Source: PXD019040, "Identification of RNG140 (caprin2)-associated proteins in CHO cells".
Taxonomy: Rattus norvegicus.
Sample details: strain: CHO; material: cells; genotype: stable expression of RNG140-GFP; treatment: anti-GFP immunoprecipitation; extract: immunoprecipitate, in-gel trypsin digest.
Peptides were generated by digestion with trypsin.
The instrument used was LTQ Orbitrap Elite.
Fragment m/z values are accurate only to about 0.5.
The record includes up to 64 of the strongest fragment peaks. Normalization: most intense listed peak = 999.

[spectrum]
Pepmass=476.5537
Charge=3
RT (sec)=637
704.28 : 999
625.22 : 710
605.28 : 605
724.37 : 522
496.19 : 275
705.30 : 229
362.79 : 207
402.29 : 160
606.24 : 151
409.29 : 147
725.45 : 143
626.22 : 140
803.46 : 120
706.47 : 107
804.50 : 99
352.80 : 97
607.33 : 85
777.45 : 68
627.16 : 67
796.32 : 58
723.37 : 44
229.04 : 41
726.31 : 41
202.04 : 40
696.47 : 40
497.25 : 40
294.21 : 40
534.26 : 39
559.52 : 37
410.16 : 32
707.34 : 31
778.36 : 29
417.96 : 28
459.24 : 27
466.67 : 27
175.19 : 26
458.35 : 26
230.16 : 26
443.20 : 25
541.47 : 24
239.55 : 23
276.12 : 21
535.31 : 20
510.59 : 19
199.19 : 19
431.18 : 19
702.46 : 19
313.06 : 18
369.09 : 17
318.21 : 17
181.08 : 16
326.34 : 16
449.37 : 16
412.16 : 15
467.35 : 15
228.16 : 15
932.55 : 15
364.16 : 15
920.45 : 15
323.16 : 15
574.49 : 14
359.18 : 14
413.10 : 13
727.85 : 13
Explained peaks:
y2	294.21
y3	409.29
y4	496.19
y5	625.22
y6	724.37
y6²⁺	362.79
b4	534.26
b5	605.28
b6	704.28
b6²⁺	352.80
b7	803.46
b7²⁺	402.29
b8²⁺	466.67
y3 M+1	410.16
y4 M+1	497.25
b5 M+1	606.24
y5 M+1	626.22
b6 M+1	705.30
y6 M+1	725.45
Rank 1: RFDDAVVQ[Deamidated]SDM[Oxidation]K, 99%
Calculated monoisotopic mass: 1426.6398 Da | Error: -0.4 ppm | Residues the ladder does not order: R1-D4, M11-K12